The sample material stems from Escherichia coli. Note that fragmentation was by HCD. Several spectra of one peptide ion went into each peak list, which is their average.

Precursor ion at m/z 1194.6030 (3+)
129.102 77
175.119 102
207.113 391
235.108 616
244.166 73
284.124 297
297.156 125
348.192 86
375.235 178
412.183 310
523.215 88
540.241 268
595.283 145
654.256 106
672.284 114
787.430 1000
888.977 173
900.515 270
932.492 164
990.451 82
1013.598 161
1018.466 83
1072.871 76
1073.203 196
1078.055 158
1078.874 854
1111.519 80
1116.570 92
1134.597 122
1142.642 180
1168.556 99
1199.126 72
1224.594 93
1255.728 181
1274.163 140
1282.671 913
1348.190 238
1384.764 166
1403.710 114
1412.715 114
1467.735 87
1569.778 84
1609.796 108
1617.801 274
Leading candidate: SFIPGEQQMPAQLYQSPTGHELEIIPLSDISR (0.99)
PTMs: none; Molecular formula: C159H249N41O51S; Theoretical neutral mass: 3580.7872 Da; Matched intensity: 84%; Backbone bonds with an ion: 16 of 31; Stretches of unproven order: S1-F2, P4-Q8, P10-Q12, Y14-Q15, P17-H20, P26-D29, I30-S31
Fragment matches:
129.102 77 n/a
175.119 102 y1
207.113 391 a2
235.108 616 b2
244.166 73 n/a
284.124 297 int. PGE
297.156 125 int. PAQ
348.192 86 b3
375.235 178 y3
412.183 310 int. PGEQ
523.215 88 n/a
540.241 268 int. PGEQQ
595.283 145 n/a
654.256 106 n/a
672.284 114 n/a
787.430 1000 y7
888.977 173 y16^2+
900.515 270 y8
932.492 164 y17^2+
990.451 82 n/a
1013.598 161 y9
1018.466 83 b9
1072.871 76 n/a
1073.203 196 n/a
1078.055 158 y19^2+
1078.874 854 y29^3+
1111.519 80 n/a
1116.570 92 y30^3+
1134.597 122 y20^2+
1142.642 180 y10
1168.556 99 b11-H2O
1199.126 72 n/a
1224.594 93 n/a
1255.728 181 y11
1274.163 140 y23-NH3^2+
1282.671 913 y23^2+
1348.190 238 y24^2+
1384.764 166 y12
1403.710 114 y25-NH3^2+
1412.715 114 n/a
1467.735 87 y26-NH3^2+
1569.778 84 n/a
1609.796 108 n/a
1617.801 274 y29^2+